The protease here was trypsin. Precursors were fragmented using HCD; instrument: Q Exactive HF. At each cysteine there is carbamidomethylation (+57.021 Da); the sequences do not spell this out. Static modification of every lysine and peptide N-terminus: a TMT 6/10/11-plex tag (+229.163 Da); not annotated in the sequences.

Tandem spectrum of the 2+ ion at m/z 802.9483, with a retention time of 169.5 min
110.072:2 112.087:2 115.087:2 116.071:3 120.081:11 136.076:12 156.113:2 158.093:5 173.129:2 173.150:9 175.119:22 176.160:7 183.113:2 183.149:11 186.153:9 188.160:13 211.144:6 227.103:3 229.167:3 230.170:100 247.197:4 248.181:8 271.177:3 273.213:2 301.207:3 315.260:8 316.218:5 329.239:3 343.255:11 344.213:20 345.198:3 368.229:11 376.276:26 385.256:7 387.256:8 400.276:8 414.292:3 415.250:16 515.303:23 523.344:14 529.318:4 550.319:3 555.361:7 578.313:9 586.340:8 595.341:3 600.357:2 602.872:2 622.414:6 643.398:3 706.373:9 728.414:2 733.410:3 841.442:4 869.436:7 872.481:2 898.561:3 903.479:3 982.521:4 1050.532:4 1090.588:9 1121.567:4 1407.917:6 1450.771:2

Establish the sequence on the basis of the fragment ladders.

The precursor appears at m/z 802.9483 with charge 2+; its neutral mass is 1603.882 Da.

y ladder, starting at 19.018 for water plus a proton, read from the C-terminus:
y1 175.119: +156.101 = R
y3 385.256: +210.137 = a gap that fits L/I + P (order open)
y5 555.361: +170.105 = a gap that fits A + V, or G + L/I (order open)
y(n) 872.481: +317.120 = a gap that fits M + W (order open)
y(n) 1090.588: +218.107 = a gap that fits A + F (order open)
Last y -> MH+ (whole peptide): 514.30 = a gap that fits E + R, or V + W, after taking off the terminal +229.16 (order open)

b series, read from the N-terminus, starting from a proton (1.007):
b1 343.255: +342.248 = L/I with the terminal +229.16
b2 400.276: +57.021 = G
b3 515.303: +115.027 = D
b4 586.340: +71.037 = A
b5 733.410: +147.070 = F
b(n) 1050.532: +317.122 = a gap that fits M + W (order open)
b(n) 1121.567: +71.035 = A

Joining the ladders at b 1121.567 and y 385.256: 99.07 = V

Result: LGDAF(317.122 Da)AV(210.137 Da)R, incomplete where a mass is shown. Leu and Ile weigh the same, so both are written L.

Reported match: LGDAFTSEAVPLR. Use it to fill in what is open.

Gap 317.122 -> TSE (317.122)
Gap 210.137 -> PL (210.137)
Calculated mass 1603.877 Da; observed 1603.882 Da.

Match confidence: secure
Fragment assignments: 112.087 [imm(R-NH3)]; 120.081 [imm(F)]; 158.093 [y(1)-NH3]; 175.119 [y(1)]; 230.170 [intact tag]; 271.177 [y(2)-NH3]; 315.260 [a(1)]; 343.255 [b(1)]; 368.229 [y(3)-NH3]; 385.256 [y(3)]; 400.276 [b(2)]; 515.303 [b(3)]; 555.361 [y(5)]; 586.340 [b(4)]; 733.410 [b(5)]; 872.481 [y(8)]; 903.479 [b(7)-H2O]; 1050.532 [b(8)]; 1090.588 [y(10)]; 1121.567 [b(9)]
Probably mixed in: NAYQYIVFK/2 at m/z 802.47, with 376.276 [y(1)]; 415.250 [b(2)]; 523.344 [y(2)]; 578.313 [b(3)]; 622.414 [y(3)]; 706.373 [b(4)]; 869.436 [b(5)]; 898.561 [y(5)]; 982.521 [b(6)]